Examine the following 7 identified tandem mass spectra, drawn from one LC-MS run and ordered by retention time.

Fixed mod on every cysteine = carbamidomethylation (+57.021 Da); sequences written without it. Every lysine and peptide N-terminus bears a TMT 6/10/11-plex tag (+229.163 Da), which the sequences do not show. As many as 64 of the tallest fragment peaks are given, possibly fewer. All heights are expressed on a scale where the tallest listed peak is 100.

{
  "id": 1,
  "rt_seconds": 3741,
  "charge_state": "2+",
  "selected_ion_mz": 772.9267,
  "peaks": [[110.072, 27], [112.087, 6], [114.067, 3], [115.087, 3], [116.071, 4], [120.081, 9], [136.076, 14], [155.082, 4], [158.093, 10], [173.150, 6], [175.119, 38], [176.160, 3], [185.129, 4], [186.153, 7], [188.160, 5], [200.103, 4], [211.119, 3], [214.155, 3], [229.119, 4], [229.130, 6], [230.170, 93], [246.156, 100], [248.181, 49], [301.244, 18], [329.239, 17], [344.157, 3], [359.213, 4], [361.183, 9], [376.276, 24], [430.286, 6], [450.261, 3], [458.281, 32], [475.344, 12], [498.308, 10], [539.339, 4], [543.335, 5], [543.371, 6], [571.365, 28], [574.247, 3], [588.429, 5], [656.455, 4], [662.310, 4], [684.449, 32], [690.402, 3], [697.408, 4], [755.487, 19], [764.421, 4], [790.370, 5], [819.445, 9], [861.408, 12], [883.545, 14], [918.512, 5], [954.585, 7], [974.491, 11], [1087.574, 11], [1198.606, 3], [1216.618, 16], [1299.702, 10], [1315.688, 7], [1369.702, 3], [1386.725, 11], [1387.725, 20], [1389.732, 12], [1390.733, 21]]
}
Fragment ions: 175.119 = y1 | 246.156 = y2 | 361.183 = y3 | 662.310 = y6 | 790.370 = y7 | 861.408 = y8 | 974.491 = y9 | 1087.574 = y10 | 1216.618 = y11 | 329.239 = b1 | 458.281 = b2 | 571.365 = b3 | 684.449 = b4 | 755.487 = b5 | 883.545 = b6 | 954.585 = b7 | 1299.702 = b10 | 158.093 = y1-17 | 229.130 = y2-17 | 344.157 = y3-17 | 574.247 = y5-17 | 1198.606 = y11-18 | 301.244 = a1 | 430.286 = a2 | 543.371 = a3 | 656.455 = a4 | 764.421 = precursor-17(2+) | 185.129 = int. LA | 200.103 = int. AQ | 112.087 = immonium R-17 | 230.170 = whole tag
Match: VELLAQATEDAR - confident, 99%
Modifications: only the fixed ones
Calculated mass: 1543.8409 Da
Bonds covered: 10 of 11
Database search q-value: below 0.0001
Stretches of unproven order: T8-E9

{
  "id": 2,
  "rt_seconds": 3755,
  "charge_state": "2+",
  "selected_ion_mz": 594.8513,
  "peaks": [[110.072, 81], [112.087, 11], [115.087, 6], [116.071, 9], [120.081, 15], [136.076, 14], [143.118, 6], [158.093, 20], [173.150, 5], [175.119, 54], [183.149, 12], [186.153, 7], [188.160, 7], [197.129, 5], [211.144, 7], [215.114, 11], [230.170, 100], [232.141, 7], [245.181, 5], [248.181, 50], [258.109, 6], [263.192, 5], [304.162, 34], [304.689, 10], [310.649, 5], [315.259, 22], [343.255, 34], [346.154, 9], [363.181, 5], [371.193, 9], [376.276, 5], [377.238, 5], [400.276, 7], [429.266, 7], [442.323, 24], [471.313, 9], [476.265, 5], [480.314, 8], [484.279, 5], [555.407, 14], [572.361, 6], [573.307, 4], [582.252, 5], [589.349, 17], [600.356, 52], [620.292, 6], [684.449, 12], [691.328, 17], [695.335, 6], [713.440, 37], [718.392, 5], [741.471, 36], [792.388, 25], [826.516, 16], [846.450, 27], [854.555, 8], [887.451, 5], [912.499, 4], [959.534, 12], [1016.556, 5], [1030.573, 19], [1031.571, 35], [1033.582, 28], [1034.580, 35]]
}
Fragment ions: 175.119 = y1 | 232.141 = y2 | 363.181 = y3 | 476.265 = y4 | 589.349 = y5 | 718.392 = y6 | 846.450 = y8 | 343.255 = b1 | 400.276 = b2 | 471.313 = b3 | 600.356 = b4 | 713.440 = b5 | 826.516 = b6 | 158.093 = y1-17 | 215.114 = y2-17 | 346.154 = y3-17 | 315.259 = a1 | 572.361 = a4 | 258.109 = int. GAE | 371.193 = int. GAEI | 112.087 = immonium R-17 | 230.170 = whole tag
Match: LGAEILMGR - confident, 99%
Modifications: only the fixed ones
Calculated mass: 1187.6899 Da
Bonds covered: 8 of 8
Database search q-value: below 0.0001
Stretches of unproven order: none

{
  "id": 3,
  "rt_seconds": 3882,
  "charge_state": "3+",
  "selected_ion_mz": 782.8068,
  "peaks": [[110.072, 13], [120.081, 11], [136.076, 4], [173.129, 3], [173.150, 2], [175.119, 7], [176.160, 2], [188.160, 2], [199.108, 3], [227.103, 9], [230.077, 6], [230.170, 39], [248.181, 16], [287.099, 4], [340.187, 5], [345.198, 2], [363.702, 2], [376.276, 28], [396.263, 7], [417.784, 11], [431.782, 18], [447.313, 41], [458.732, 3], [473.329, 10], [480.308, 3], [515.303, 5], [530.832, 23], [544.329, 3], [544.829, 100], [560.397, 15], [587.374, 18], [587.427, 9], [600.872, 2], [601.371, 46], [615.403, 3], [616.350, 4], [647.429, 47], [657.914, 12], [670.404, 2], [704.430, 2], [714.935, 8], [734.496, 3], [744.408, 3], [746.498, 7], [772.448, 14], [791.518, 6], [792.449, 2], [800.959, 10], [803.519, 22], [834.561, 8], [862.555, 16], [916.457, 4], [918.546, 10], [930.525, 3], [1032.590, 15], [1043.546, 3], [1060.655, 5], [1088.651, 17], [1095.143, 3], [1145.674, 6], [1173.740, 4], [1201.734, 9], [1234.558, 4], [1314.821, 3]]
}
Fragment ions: 376.276 = y1 | 447.313 = y2 | 560.397 = y3 | 647.429 = y4 | 746.498 = y5 | 803.519 = y6 | 918.546 = y7 | 1032.590 = y8 | 1145.674 = y9 | 587.427 = b1 | 734.496 = b2 | 791.518 = b3 | 396.263 = b3(2+) | 862.555 = b4 | 431.782 = b4(2+) | 480.308 = b5(2+) | 1088.651 = b6 | 544.829 = b6(2+) | 1201.734 = b7 | 601.371 = b7(2+) | 1314.821 = b8 | 657.914 = b8(2+) | 714.935 = b9(2+) | 772.448 = b10(2+) | 800.959 = b11(2+) | 792.449 = b11-17(2+) | 834.561 = a4 | 1060.655 = a6 | 1173.740 = a7 | 199.108 = int. PE-28 | 227.103 = int. PE | 230.077 = int. ND | 287.099 = int. NDG | 340.187 = int. PEI | 120.081 = immonium F | 230.170 = whole tag
Match: KFGAPEIINDGVSIAK - confident, 99%
Modifications: only the fixed ones
Calculated mass: 2345.3927 Da
Bonds covered: 15 of 15
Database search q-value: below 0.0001
Stretches of unproven order: none

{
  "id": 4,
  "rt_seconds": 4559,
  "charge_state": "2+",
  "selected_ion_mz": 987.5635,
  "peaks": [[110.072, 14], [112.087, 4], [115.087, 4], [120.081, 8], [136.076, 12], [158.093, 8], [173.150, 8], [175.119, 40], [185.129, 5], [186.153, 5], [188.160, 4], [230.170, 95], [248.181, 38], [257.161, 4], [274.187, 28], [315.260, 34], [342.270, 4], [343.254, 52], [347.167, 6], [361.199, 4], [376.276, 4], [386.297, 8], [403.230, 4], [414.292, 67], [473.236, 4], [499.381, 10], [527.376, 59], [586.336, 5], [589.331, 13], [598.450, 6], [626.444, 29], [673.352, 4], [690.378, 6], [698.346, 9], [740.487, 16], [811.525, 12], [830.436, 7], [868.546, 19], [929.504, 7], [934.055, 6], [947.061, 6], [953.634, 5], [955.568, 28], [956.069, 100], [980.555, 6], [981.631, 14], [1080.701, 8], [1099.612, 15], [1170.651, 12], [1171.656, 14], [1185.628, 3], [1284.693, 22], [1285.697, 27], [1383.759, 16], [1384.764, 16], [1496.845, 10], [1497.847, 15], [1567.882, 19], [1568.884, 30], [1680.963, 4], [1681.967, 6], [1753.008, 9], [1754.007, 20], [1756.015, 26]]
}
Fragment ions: 175.119 = y1 | 274.187 = y2 | 403.230 = y3 | 589.331 = y5 | 690.378 = y6 | 343.254 = b1 | 414.292 = b2 | 527.376 = b3 | 626.444 = b4 | 740.487 = b5 | 811.525 = b6 | 868.546 = b7 | 981.631 = b8 | 1080.701 = b9 | 158.093 = y1-17 | 257.161 = y2-17 | 473.236 = y4-17 | 673.352 = y6-17 | 830.436 = y8-64 | 929.504 = y9-64 | 1099.612 = y11-64 | 1170.651 = y12-64 | 1284.693 = y13-64 | 1383.759 = y14-64 | 1496.845 = y15-64 | 1567.882 = y16-64 | 315.260 = a1 | 386.297 = a2 | 499.381 = a3 | 598.450 = a4 | 953.634 = a8 | 955.568 = precursor-64(2+) | 112.087 = immonium R-17 | 230.170 = whole tag | 1171.656 = y12-64 iso1 | 1285.697 = y13-64 iso1 | 1384.764 = y14-64 iso1 | 1497.847 = y15-64 iso1 | 1568.884 = y16-64 iso1
Match: IALVNAGIVGM[+15.9949]TVSEVR - confident, 99%
Modifications: oxidation on M11
Calculated mass: 1973.1182 Da
Bonds covered: 14 of 16
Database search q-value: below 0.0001
Stretches of unproven order: G10-M11, V13-S14

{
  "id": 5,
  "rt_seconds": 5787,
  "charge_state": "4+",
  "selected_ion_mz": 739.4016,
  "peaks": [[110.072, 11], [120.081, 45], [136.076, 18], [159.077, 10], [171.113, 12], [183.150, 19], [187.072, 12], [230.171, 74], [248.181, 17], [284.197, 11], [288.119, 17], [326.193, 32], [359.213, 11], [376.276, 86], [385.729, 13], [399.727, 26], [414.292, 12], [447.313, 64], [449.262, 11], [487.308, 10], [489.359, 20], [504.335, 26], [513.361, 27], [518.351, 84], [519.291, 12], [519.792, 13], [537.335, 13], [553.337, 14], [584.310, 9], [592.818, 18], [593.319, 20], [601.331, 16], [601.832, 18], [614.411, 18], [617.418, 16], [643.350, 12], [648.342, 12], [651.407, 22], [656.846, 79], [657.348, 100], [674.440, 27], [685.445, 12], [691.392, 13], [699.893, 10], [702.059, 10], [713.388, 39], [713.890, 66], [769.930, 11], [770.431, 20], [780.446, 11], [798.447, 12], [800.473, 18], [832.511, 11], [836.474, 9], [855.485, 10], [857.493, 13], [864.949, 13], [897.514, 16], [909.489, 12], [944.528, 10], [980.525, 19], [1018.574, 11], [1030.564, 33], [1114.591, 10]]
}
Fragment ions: 376.276 = y1 | 504.335 = y2 | 651.407 = y3 | 780.446 = y4 | 909.489 = y5 | 980.525 = y6 | 414.292 = b2 | 513.361 = b3 | 614.411 = b4 | 685.445 = b5 | 800.473 = b6 | 857.493 = b7 | 944.528 = b8 | 487.308 = y2-17 | 1114.591 = b10-18 | 288.119 = int. TAD | 120.081 = immonium F | 230.171 = whole tag
Match: ALVTADGSSTVFPISEAVAEEFQK - confident, 99%
Modifications: only the fixed ones
Calculated mass: 2953.5690 Da
Bonds covered: 13 of 23
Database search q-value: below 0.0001
Stretches of unproven order: A1-L2, S9-V18

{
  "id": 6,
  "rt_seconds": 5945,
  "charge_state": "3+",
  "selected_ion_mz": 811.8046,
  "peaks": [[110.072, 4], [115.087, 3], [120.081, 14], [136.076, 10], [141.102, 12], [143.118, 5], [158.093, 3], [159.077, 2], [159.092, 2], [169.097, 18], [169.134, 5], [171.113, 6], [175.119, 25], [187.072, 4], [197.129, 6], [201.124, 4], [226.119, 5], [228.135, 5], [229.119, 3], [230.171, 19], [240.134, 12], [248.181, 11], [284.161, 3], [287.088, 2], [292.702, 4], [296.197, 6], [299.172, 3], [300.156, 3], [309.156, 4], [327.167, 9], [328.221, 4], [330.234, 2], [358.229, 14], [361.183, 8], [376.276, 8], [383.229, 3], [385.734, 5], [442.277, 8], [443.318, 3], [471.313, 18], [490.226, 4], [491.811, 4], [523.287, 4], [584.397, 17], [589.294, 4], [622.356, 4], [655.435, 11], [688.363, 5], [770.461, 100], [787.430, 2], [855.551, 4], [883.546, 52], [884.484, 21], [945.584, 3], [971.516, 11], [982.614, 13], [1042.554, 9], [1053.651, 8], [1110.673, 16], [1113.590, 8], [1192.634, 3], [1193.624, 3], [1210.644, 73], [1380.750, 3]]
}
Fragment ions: 175.119 = y1 | 361.183 = y3 | 490.226 = y4 | 589.294 = y5 | 688.363 = y6 | 787.430 = y7 | 884.484 = y8 | 971.516 = y9 | 1042.554 = y10 | 1113.590 = y11 | 1210.644 = y12 | 1380.750 = y14 | 358.229 = b1 | 471.313 = b2 | 584.397 = b3 | 655.435 = b4 | 770.461 = b5 | 883.546 = b6 | 982.614 = b7 | 1053.651 = b8 | 1110.673 = b9 | 158.093 = y1-17 | 1192.634 = y12-18 | 1193.624 = y12-17 | 330.234 = a1 | 443.318 = a2 | 855.551 = a6 | 141.102 = int. PA-28 | 143.118 = int. VA-28 | 159.077 = int. AS | 169.097 = int. PA | 169.134 = int. PV-28 | 171.113 = int. VA | 187.072 = int. AD | 197.129 = int. PV | 201.124 = int. DI-28 | 228.135 = int. VAG | 229.119 = int. DI | 240.134 = int. PAA | 284.161 = int. SPV | 296.197 = int. PVV | 300.156 = int. LAD | 327.167 = int. PAAS | 383.229 = int. SPVV | 523.287 = int. PAASPV | 230.171 = whole tag
Match: QILADIVAGIPAASPVVVEADR - confident, 99%
Modifications: only the fixed ones
Calculated mass: 2432.3842 Da
Bonds covered: 20 of 21
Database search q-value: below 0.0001
Stretches of unproven order: A20-D21

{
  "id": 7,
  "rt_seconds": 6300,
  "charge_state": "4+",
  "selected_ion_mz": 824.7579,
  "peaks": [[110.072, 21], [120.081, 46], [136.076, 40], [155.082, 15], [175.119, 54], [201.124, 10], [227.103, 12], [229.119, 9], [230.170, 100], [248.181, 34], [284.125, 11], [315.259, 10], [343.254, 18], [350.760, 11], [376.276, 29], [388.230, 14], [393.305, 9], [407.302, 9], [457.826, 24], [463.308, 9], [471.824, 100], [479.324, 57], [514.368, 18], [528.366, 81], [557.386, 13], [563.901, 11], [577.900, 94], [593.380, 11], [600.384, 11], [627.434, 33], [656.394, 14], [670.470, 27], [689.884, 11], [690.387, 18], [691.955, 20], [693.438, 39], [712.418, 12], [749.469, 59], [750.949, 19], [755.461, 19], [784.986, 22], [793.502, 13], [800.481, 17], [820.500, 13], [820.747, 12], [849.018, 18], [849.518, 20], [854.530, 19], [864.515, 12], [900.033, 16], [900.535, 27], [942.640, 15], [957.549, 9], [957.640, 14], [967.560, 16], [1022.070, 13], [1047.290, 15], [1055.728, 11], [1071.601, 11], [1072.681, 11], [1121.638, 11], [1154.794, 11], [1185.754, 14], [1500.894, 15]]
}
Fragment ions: 175.119 = y1 | 388.230 = y4 | 600.384 = y6 | 957.640 = y7 | 479.324 = y7(2+) | 1185.754 = y9 | 593.380 = y9(2+) | 693.438 = y11(2+) | 1500.894 = y12 | 750.949 = y12(2+) | 800.481 = y13(2+) | 864.515 = y14(2+) | 900.033 = y15(2+) | 957.549 = y16(2+) | 1022.070 = y17(2+) | 1071.601 = y18(2+) | 343.254 = b1 | 350.760 = b2(2+) | 407.302 = b3(2+) | 942.640 = b4 | 471.824 = b4(2+) | 1055.728 = b5 | 528.366 = b5(2+) | 1154.794 = b6 | 577.900 = b6(2+) | 627.434 = b7(2+) | 691.955 = b8(2+) | 749.469 = b9(2+) | 784.986 = b10(2+) | 849.018 = b11(2+) | 463.308 = b4-17(2+) | 315.259 = a1 | 820.500 = precursor-17(4+) | 201.124 = int. TV | 229.119 = int. VE | 230.170 = whole tag | 820.747 = precursor-17(4+) iso1 | 849.518 = b11(2+) iso1 | 900.535 = y15(2+) iso1
Match: LKLEIVVEDAQVDTVIDKIVAAAR - fairly confident, 90%
Modifications: only the fixed ones
Calculated mass: 3294.9735 Da
Bonds covered: 18 of 23
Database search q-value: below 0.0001
Stretches of unproven order: T14-V15, I16-D17, I19-V20

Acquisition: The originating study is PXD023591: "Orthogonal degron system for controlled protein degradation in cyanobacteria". The sample was obtained from Synechococcus elongatus PCC 7942 = FACHB-805. The study installs and optimizes an orthogonal degron system for inducible, controlled protein degradation in the cyanobacterium Synechococcus elongatus PCC 7942. Proteome-wide effects were assessed by TMT-labelled quantitative proteomics comparing uninduced cultures with cultures induced for 2 h and 4 h, three replicates each, all multiplexed in one run. Acetone precipitation, TFE-assisted reduction/alkylation, trypsin/LysC digestion, C18 StageTip cleanup, TMT labelling and pooling; nanoLC C18 125-min gradient on Q Exactive HF-X, top-15 HCD DDA. Experimental condition: strain: PCC 7942; method: TMT labelling, nanoLC-MS/MS Q Exactive HF-X, HCD DDA; mixed conditions: uninduced, 2 h induced, 4 h induced degron system (3 replicates each). The proteins were cleaved with trypsin.